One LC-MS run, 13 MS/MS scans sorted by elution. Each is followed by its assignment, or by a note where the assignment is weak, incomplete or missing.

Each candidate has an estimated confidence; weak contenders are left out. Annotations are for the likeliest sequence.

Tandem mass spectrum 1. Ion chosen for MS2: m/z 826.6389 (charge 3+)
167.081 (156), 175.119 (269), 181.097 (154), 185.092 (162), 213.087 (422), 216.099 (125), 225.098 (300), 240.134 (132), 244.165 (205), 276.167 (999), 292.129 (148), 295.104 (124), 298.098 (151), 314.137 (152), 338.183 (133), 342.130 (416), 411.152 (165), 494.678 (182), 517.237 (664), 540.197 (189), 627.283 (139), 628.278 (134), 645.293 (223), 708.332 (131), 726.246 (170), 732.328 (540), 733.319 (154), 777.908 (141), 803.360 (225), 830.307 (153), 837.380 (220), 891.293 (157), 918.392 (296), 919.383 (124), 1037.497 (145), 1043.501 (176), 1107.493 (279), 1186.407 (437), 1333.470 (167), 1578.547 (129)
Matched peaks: 175.119 y1, 276.167 y2, 830.307 y7, 411.152 b4, 540.197 b5, 1186.407 b10, 1333.470 b11, 517.237 y5-H3PO4, 645.293 y6-H3PO4, 726.246 y6-NH3, 732.328 y7-H3PO4, 803.360 y8-H3PO4, 918.392 y9-H3PO4, 167.081 int SP-H2O, 185.092 int SP, 213.087 int PD, 216.099 int SQ, 225.098 int HS, 298.098 int C(cam)H, 342.130 int PDE
Possible sequences:
- (pyro)-QSPDEFC(cam)HSDFEDASQGS(ph)DTR - 90%
Modifications: cyclisation to pyroglutamate on the N-terminus, carbamidomethylation on C7 and phosphorylation on S18
Protein: BTB/POZ domain-containing protein KCTD16 (Kctd16, Q5DTY9)
Precursor neutral mass: 2476.895 Da

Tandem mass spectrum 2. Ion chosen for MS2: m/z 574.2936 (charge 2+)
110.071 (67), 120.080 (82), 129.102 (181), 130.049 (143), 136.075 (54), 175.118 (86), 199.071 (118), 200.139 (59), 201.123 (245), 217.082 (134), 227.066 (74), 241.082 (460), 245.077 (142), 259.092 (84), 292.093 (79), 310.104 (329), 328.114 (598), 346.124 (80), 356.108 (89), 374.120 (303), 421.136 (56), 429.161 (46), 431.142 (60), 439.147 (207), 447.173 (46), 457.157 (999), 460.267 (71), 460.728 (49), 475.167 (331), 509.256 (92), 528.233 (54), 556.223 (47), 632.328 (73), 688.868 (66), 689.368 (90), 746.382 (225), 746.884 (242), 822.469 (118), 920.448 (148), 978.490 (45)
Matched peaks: no assignments
Possible sequences: unidentified
Precursor neutral mass: 1146.573 Da

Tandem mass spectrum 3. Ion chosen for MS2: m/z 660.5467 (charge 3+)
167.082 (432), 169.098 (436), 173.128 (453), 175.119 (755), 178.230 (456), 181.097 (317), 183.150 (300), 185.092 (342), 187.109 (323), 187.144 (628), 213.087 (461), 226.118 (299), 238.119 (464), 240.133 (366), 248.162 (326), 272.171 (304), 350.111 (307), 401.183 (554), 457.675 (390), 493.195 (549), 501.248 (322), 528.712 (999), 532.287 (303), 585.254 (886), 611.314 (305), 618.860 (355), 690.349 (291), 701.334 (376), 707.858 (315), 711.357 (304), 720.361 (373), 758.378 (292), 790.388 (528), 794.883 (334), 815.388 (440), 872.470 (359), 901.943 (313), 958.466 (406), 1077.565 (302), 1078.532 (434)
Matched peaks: no assignments
Possible sequences: none found
Precursor neutral mass: 1978.618 Da

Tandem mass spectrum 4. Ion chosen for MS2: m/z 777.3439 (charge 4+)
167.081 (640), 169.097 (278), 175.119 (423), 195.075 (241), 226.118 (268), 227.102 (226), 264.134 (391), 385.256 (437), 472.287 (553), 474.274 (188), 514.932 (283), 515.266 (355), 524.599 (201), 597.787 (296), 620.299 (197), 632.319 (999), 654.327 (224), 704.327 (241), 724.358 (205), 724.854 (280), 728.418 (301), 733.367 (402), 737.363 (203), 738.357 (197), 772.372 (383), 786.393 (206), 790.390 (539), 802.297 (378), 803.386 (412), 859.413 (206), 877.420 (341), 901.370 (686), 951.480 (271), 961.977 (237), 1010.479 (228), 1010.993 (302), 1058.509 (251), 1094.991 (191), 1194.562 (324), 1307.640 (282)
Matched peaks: 175.119 y1, 385.256 y3, 472.287 y4, 632.319 y5, 733.367 y6, 790.390 y7, 877.420 y8, 802.297 b6, 901.370 b7, 772.372 y7-H2O, 859.413 y8-H2O, 1094.991 y22-NH3++, 704.327 b6-H3PO4, 803.386 b7-H3PO4, 1058.509 b10-H3PO4, 169.097 int PA
Possible sequences:
- KYS(ph)DVEVPASVTGHSFASDGDSGTC(cam)SPLR - 90%
Modifications: phosphorylation on S3 and carbamidomethylation on C25
Protein: Alpha-adducin (Add1, Q9QYC0)
Precursor neutral mass: 3105.346 Da

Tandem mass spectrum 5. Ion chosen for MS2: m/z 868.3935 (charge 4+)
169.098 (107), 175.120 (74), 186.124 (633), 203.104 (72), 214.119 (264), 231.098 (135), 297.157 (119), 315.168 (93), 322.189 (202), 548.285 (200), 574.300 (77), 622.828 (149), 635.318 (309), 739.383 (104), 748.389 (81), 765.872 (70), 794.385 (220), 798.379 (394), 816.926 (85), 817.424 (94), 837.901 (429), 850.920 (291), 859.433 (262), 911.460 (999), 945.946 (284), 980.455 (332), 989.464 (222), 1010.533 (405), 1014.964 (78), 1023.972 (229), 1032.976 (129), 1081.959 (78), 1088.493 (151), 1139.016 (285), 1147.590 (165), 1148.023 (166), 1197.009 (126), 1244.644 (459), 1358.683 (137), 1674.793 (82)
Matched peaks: no assignments
Possible sequences: no reliable match
Precursor neutral mass: 3469.545 Da

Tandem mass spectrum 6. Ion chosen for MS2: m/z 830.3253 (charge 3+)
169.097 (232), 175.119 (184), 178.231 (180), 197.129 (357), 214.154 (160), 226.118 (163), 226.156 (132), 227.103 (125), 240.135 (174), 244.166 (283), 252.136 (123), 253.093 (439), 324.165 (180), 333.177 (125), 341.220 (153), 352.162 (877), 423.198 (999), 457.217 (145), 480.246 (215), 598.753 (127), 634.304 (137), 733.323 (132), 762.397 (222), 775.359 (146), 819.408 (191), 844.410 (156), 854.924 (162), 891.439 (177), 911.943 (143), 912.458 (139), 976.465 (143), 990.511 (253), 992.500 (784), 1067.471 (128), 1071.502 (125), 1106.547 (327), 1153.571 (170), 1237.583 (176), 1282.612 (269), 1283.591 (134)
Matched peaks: no assignments
Possible sequences: no reliable match
Precursor neutral mass: 2487.954 Da

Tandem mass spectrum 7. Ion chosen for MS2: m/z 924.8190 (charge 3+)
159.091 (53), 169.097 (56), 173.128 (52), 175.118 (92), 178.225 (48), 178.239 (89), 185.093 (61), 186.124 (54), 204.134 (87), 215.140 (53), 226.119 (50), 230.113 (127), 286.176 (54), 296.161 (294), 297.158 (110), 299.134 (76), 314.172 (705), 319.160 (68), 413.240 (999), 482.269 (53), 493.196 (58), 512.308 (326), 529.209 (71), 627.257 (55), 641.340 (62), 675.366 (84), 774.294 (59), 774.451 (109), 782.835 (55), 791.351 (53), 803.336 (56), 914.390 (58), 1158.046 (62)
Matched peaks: no assignments
Possible sequences: unknown
Precursor neutral mass: 2771.435 Da

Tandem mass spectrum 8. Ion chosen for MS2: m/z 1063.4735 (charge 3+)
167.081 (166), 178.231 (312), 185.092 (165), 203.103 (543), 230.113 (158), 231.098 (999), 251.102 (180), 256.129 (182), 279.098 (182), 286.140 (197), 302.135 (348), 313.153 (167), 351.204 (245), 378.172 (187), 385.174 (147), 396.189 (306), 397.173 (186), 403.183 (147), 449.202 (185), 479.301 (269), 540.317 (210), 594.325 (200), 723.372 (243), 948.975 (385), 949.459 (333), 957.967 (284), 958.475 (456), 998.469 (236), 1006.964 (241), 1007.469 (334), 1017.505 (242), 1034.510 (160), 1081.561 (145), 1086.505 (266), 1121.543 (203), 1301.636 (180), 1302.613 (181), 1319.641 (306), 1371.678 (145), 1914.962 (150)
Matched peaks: 351.204 y3, 479.301 y4, 594.325 y5, 723.372 y6, 231.098 b2, 302.135 b3, 403.183 b4, 1034.510 y9-H3PO4, 1121.543 y10-H3PO4, 1319.641 y12-H3PO4, 1006.964 y19-H3PO4++, 385.174 b4-H2O, 203.103 a2, 230.113 int AGT, 256.129 int PSA, 286.140 int GLD, 313.153 int PSAG, 449.202 int GLDY, 1007.469 y19-H3PO4++ isotope
Possible sequences:
- TEATQGLDYVPSAGTIS(ph)PTSS(ph)LEEDKGFK - 55%
- TEATQGLDYVPS(ph)AGTISPTSS(ph)LEEDKGFK - 10%
- TEATQGLDYVPSAGTIS(ph)PTS(ph)SLEEDKGFK - 10%
- TEATQGLDYVPSAGT(ph)ISPTSS(ph)LEEDKGFK - 5%
Precursor neutral mass: 3187.399 Da

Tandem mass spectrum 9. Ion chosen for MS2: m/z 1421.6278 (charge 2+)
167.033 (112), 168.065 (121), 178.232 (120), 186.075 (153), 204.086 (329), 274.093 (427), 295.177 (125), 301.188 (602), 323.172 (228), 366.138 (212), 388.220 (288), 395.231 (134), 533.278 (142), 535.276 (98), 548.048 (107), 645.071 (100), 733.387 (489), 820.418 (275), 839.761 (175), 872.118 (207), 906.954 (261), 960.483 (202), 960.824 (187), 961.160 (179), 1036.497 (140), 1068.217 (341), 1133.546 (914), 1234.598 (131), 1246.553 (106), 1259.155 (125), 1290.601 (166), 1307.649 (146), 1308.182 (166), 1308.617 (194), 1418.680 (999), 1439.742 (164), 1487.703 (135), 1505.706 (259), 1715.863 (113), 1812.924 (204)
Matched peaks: 301.188 y3, 388.220 y4, 733.387 y7, 820.418 y8, 1036.497 y10, 1133.546 y11, 1234.598 y12, 1418.680 y14, 1505.706 y15, 1715.863 y17, 1812.924 y18, 906.954 y18++, 1487.703 y15-H2O, 395.231 int PPLS
Possible sequences:
- GYSYFTGSS(ph)PPLSPSTPSESPTFSPGK - 45%
- GYS(ph)YFTGSSPPLSPSTPSESPTFSPGK - 15%
- GYSYFTGS(ph)SPPLSPSTPSESPTFSPGK - 15%
- GYSYFT(ph)GSSPPLSPSTPSESPTFSPGK - 10%
Precursor neutral mass: 2841.241 Da

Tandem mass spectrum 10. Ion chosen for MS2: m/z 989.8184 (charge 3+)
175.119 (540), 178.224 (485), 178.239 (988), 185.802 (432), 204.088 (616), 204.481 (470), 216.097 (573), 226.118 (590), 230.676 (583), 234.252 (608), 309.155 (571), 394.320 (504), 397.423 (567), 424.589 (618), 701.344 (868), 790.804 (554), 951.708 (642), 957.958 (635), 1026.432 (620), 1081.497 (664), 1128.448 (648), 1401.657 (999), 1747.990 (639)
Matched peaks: no assignments
Possible sequences: unidentified
Precursor neutral mass: 2966.433 Da

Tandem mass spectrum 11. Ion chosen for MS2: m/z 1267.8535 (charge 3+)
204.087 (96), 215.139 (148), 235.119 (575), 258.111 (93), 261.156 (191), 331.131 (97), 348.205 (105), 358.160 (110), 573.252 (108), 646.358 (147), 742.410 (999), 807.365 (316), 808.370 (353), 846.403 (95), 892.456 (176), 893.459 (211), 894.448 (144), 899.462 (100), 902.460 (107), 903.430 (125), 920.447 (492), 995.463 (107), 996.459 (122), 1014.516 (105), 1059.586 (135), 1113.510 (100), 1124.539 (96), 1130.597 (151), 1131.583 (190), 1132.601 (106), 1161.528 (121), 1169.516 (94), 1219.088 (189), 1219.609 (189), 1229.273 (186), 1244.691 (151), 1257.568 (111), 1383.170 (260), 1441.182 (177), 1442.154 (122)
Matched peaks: no assignments
Possible sequences: unassigned
Precursor neutral mass: 3800.539 Da

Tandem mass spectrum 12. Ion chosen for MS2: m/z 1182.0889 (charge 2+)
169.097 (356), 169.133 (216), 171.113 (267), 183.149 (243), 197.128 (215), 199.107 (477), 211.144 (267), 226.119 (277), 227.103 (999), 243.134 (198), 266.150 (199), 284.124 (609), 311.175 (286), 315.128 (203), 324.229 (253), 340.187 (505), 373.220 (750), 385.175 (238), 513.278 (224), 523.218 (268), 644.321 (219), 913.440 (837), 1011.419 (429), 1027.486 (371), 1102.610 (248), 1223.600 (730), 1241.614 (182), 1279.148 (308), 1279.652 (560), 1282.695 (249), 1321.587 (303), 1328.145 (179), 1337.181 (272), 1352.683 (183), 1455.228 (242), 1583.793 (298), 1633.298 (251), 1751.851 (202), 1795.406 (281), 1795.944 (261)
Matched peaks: 373.220 y3, 1352.683 y12
Possible sequences:
- GYSKAQYNVGLC(cam)LEHGRGTPR - 30%
- IPAYFITVHDPAVPPGEDPDGR - 15%
Precursor neutral mass: 2362.163 Da

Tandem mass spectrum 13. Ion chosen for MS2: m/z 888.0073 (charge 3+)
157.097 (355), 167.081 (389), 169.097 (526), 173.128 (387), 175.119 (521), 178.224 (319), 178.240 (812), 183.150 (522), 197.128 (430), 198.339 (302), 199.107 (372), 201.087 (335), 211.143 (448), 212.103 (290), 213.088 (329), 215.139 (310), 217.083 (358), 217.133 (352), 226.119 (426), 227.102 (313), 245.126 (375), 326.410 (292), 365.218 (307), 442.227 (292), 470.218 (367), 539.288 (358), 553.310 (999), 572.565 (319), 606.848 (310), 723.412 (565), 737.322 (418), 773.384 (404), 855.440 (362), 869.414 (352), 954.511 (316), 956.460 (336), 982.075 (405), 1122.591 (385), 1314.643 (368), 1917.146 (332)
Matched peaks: no assignments
Possible sequences: none found
Precursor neutral mass: 2661.000 Da

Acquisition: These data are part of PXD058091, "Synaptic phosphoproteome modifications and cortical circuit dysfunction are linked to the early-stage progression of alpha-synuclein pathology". The specimen is from Mus musculus. Sample details: strain: C57; material: sensorimotor cortex homogenate; treatment: monomeric alpha-synuclein (control); time: 3 months post-injection; extract: phosphopeptide enrichment (PolyMAC). Proteins were proteolysed with trypsin. Acquisition: HCD on Orbitrap Fusion Lumos.